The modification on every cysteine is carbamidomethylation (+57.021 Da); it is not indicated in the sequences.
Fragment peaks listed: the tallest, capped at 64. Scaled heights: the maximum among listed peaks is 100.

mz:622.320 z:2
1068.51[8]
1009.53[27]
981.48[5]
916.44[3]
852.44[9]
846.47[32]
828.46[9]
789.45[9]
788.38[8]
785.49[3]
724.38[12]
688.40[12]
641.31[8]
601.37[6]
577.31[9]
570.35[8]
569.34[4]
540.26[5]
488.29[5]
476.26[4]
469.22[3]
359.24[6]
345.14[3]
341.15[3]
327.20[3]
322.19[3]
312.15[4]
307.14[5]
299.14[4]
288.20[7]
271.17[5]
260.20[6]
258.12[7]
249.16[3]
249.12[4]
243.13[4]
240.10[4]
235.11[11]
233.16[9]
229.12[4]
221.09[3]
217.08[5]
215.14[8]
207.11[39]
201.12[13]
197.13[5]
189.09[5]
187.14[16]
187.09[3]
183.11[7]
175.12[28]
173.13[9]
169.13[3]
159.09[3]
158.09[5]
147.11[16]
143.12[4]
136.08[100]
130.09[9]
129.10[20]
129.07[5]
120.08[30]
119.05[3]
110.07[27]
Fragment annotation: immonium Y at 136.08 | y1-NH3 at 158.09 | internal SL-CO at 173.13 | y1 at 175.12 | internal SL-H2O at 183.11 | internal TS at 189.09 | internal SL at 201.12 | a2 at 207.11 | internal LE-CO at 215.14 | b2 at 235.11 | internal LE at 243.13 | y2 at 288.20 | y3 at 359.24 | y4 at 488.29 | y5 at 601.37 | y6 at 688.40 | y7 at 789.45 | y8-H2O at 828.46 | y8 at 846.47 | y9 at 1009.53
Proposed peptides:
#1 AYYGTSLEAIR [0.99]
PTMs: none | Molecular formula: C56H86N14O18 | Bonds covered: 9 of 10 | Neutral mass: 1242.625 Da

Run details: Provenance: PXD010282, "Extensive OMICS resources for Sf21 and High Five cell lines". Species in the dataset: Spodoptera frugiperda and Trichoplusia ni. Sample details: strain: Sf21; material: cells; extract: tryptic peptides, high pH reversed-phase prefractionated; method: MaxQuant Andromeda peak list, HCD FTMS. Protease used: trypsin. Where isotope peaks gave a fragment's charge, it was converted to its singly charged m/z.